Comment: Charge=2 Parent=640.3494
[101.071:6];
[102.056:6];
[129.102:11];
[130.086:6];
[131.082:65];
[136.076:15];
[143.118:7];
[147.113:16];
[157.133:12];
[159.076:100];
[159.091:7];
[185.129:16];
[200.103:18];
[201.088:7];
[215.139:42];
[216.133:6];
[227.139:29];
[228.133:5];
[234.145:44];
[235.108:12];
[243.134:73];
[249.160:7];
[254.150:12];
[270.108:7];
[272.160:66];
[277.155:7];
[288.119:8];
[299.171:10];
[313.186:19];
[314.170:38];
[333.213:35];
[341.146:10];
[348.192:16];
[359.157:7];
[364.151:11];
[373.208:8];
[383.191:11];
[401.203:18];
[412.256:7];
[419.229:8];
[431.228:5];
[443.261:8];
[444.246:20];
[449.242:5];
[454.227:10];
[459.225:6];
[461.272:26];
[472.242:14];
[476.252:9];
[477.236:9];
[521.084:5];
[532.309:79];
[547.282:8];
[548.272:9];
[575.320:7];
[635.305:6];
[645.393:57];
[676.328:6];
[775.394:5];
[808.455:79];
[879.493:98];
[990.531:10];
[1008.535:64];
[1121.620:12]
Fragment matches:
159.076 → b2
879.493 → y8
808.455 → y7
532.309 → y5
243.134 → LE internal
272.160 → b3
131.082 → a2
1008.535 → y9
645.393 → y6
234.145 → y2
215.139 → LE-CO internal
314.170 → ALE internal
333.213 → y3
461.272 → y4
444.246 → y4-NH3
313.186 → IAQ internal
401.203 → b4
200.103 → AQ internal
185.129 → AL internal
147.113 → y1
348.192 → AYI internal
136.076 → imm Y
472.242 → b5
1121.620 → y10
235.108 → AY internal
157.133 → AL-CO internal
254.150 → b3-H2O
129.102 → y1-H2O
383.191 → b4-H2O
364.151 → EAY internal
454.227 → b5-H2O
299.171 → AQV internal
990.531 → y9-H2O
476.252 → YIAQ internal
477.236 → LEAY internal
373.208 → a4
443.261 → y4-H2O
419.229 → AYIA internal
277.155 → YI internal
249.160 → YI-CO internal
201.088 → EA internal
412.256 → IAQV internal
102.056 → imm E
130.086 → y1-NH3
216.133 → y2-H2O
635.305 → b6
101.071 → imm Q
228.133 → QV internal
Sequences that fit:
- SALEAYIAQVSK [99%]
Calculated monoisotopic mass: 1278.6820 Da
Error: +1.8 ppm
Matched intensity: 90%
Bonds covered: 10 of 11
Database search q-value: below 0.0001
Observed mass: 1278.684 Da

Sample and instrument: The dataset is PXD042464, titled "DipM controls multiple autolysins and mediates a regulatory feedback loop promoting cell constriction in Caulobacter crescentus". The biological material was derived from Caulobacter vibrioides. Digested with trypsin. Run on Q Exactive Plus, fragmented with HCD.